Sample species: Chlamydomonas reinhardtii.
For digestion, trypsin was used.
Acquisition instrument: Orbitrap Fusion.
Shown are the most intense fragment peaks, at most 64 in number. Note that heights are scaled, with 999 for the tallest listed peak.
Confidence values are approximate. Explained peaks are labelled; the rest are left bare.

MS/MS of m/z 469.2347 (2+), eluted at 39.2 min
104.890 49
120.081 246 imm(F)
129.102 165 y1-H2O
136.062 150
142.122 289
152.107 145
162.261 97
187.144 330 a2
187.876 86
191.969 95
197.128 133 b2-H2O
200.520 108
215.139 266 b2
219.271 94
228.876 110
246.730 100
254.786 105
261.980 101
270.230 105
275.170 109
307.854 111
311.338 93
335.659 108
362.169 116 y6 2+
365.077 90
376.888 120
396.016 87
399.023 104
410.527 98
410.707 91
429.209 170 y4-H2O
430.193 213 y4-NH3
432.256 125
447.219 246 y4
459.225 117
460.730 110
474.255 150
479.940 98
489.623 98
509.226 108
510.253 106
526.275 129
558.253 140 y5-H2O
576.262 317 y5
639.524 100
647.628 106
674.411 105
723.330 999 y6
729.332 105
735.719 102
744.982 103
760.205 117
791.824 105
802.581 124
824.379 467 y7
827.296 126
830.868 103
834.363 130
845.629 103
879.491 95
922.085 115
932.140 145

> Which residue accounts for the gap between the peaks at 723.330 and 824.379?
Observed 101.049, residue mass 101.048, matched to threonine (T).

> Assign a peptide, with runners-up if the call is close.
LTFEQGDK (prob. 99%)

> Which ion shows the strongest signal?
The annotation at m/z 723.330 is y6, which stands for the last 6 residues (FEQGDK), charge 1+.

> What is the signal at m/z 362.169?
The ion observed at m/z 362.169 is y6 2+. It represents the last 6 residues (FEQGDK), charge 2+.

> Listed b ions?
b2.